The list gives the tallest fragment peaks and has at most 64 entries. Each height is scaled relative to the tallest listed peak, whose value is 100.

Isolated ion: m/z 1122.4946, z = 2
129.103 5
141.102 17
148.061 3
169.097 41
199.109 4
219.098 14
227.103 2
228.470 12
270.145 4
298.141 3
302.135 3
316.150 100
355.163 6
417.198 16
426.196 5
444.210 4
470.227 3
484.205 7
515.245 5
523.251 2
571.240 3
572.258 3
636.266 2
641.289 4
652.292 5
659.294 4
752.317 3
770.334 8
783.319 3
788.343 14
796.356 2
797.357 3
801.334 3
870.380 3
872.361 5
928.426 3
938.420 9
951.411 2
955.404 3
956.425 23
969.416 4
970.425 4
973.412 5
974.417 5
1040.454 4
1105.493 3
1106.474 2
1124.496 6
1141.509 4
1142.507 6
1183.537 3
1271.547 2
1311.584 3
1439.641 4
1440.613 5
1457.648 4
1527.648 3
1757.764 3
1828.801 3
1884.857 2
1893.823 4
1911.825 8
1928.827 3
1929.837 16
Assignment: EGKEAGSEPAPEQESTEATPAE (very strong, 99%)
Molecular formula: C91H142N24O42 | Calculated monoisotopic mass: 2242.9713 Da | Mass error: +1.5 ppm | Explained intensity: 75% | Bonds covered: 12 of 21 | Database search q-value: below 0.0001 | Protein match: Pre-mRNA 3'-end-processing factor FIP1 (FIP1L1, Q6UN15) | Protein positions: 573-594 | Taxon: Homo sapiens | Observed mass: 2242.975 Da | Order not fixed by the main ion series: E1-K3, P9-A10, P11-E14, S15-A18
Marked peaks:
mz,ion
141.102,internal PA-28
148.061,y1
169.097,internal PA
199.109,internal TP
219.098,y2
227.103,internal EP
270.145,internal ATP
298.141,b3-17
302.135,internal TEA
316.150,y3
355.163,internal PEQ
417.198,y4
426.196,b4-18
444.210,b4
470.227,y5-18
484.205,internal PEQE
515.245,b5
523.251,internal PAPEQ
571.240,internal PEQES
572.258,b6
641.289,b7-18
652.292,internal PAPEQE
659.294,b7
770.334,b8-18
788.343,b8
870.380,b17-17(2+)
938.420,b10-18
956.425,b10
1040.454,b21-17(2+)
1439.641,b14
1911.825,b19-17
1928.827,b19
1929.837,y19

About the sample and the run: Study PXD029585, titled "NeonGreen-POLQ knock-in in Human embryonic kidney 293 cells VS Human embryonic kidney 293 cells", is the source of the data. The sample originates from Homo sapiens. Sample conditions: strain: HEK-293T; material: nuclear extract; extract: mNeonGreen-Trap immunoprecipitation. Cleaved with trypsin. Acquisition: HCD on Orbitrap Exploris 480.